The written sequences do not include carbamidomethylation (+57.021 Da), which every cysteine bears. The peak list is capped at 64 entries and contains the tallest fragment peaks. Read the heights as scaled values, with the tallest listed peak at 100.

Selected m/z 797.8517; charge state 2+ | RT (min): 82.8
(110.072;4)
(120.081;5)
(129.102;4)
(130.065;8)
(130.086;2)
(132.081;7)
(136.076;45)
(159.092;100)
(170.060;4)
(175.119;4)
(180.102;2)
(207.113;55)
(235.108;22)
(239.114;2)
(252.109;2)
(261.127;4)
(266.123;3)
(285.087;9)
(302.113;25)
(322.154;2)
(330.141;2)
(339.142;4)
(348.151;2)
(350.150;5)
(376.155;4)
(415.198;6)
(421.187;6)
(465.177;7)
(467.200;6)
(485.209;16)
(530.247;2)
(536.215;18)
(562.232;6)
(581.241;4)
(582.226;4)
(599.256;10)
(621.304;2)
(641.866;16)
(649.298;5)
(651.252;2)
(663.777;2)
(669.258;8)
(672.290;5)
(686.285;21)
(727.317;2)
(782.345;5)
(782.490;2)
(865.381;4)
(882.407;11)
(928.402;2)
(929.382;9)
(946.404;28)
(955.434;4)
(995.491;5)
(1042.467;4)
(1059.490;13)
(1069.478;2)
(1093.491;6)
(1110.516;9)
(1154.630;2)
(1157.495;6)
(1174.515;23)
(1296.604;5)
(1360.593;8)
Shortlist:
  AYWDIM[Oxidation]ISNHQNS, probability 0.99
Matched intensity: 86%
Cleavages seen: 8 of 12
Protein: Serum amyloid A-4 protein (SAA4, P35542)
Peak identities:
(110.072;4) = imm. H
(120.081;5) = n/a
(129.102;4) = n/a
(130.065;8) = n/a
(130.086;2) = n/a
(132.081;7) = n/a
(136.076;45) = imm. Y
(159.092;100) = imm. W
(170.060;4) = n/a
(175.119;4) = n/a
(180.102;2) = n/a
(207.113;55) = a2
(235.108;22) = b2
(239.114;2) = n/a
(252.109;2) = internal-NH
(261.127;4) = internal-IM[Oxidation]
(266.123;3) = internal-HQ
(285.087;9) = n/a
(302.113;25) = internal-WD
(322.154;2) = internal-YW-CO
(330.141;2) = y3-H2O
(339.142;4) = internal-SNH
(348.151;2) = y3
(350.150;5) = internal-YW
(376.155;4) = internal-DIM[Oxidation]
(415.198;6) = internal-WDI
(421.187;6) = b3
(465.177;7) = internal-YWD
(467.200;6) = y4-H2O
(485.209;16) = y4
(530.247;2) = y9^2+
(536.215;18) = b4
(562.232;6) = internal-WDIM[Oxidation]
(581.241;4) = y5-H2O
(582.226;4) = y5-NH3
(599.256;10) = y5
(621.304;2) = a5
(641.866;16) = n/a
(649.298;5) = b5
(651.252;2) = n/a
(663.777;2) = n/a
(669.258;8) = y6-NH3
(672.290;5) = y11-NH3^2+
(686.285;21) = y6
(727.317;2) = n/a
(782.345;5) = y7-NH3
(782.490;2) = n/a
(865.381;4) = n/a
(882.407;11) = y8-CH4SO
(928.402;2) = y8-H2O
(929.382;9) = y8-NH3
(946.404;28) = y8
(955.434;4) = n/a
(995.491;5) = y9-CH4SO
(1042.467;4) = y9-NH3
(1059.490;13) = y9
(1069.478;2) = n/a
(1093.491;6) = n/a
(1110.516;9) = y10-CH4SO
(1154.630;2) = n/a
(1157.495;6) = y10-NH3
(1174.515;23) = y10
(1296.604;5) = y11-CH4SO
(1360.593;8) = y11

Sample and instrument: Source organism: Homo sapiens. Experimental condition: extract: depleted plasma, basic reversed-phase peptide fraction; fraction: 4. These are HCD spectra.